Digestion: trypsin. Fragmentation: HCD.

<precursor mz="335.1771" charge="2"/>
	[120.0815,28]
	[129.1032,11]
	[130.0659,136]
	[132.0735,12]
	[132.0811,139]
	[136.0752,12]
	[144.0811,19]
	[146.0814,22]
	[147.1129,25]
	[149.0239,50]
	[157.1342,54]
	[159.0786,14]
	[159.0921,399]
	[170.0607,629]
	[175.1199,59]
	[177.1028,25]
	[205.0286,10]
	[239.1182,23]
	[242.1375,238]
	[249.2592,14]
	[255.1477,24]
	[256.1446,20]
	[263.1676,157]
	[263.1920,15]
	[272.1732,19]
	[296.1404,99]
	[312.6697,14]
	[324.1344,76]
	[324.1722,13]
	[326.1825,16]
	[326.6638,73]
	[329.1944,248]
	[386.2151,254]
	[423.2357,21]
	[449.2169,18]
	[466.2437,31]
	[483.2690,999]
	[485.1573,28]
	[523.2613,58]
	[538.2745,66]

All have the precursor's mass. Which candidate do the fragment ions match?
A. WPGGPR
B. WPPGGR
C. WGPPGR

(A)
Matches among the b and y ions: 6 for A, 4 for B and 4 for C.

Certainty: 99%
Marked peaks:
175.12,y1
272.17,y2
329.19,y3
386.22,y4
483.27,y5
242.14,y5²⁺
255.15,y2-NH3
466.24,y5-NH3
256.14,a2
326.66,precursor-NH3²⁺
159.09,immonium W